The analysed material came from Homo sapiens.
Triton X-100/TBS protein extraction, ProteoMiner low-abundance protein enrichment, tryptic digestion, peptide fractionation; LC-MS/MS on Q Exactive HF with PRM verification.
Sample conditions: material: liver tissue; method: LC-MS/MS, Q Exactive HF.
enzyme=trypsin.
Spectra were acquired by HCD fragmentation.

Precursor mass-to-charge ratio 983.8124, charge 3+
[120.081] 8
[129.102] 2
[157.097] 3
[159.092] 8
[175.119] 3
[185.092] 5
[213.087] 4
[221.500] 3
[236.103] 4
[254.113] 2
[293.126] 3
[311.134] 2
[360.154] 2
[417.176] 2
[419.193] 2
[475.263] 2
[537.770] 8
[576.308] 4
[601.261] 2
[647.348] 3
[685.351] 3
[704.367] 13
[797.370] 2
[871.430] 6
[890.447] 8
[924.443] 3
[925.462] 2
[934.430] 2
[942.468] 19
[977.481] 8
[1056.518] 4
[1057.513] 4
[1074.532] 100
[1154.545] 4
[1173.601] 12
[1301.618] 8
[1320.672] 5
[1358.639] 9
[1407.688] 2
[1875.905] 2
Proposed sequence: KLQQ[Deamidated]ADWAPDFGPSSFVPSWGATATGAR, probability 50% / KLQ[Deamidated]QADWAPDFGPSSFVPSWGATATGAR, probability 50%
Organism: Homo sapiens
Peaks accounted for under the best match: 120.081 -> imm. F, 157.097 -> internal-PS-CO, 159.092 -> imm. W, 175.119 -> y1, 185.092 -> internal-PS, 213.087 -> internal-PD, 360.154 -> internal-PDF, 417.176 -> internal-PDFG, 419.193 -> internal-PSSF, 475.263 -> y5, 537.770 -> y11++, 576.308 -> y6, 601.261 -> internal-PDFGPS, 647.348 -> y7, 685.351 -> b6, 704.367 -> y8, 871.430 -> b7, 890.447 -> y9, 942.468 -> b8, 977.481 -> y10, 1056.518 -> y11-H2O, 1057.513 -> y11-NH3, 1074.532 -> y11, 1154.545 -> b10, 1173.601 -> y12, 1301.618 -> b11, 1320.672 -> y13, 1358.639 -> b12, 1407.688 -> y14, 1875.905 -> b17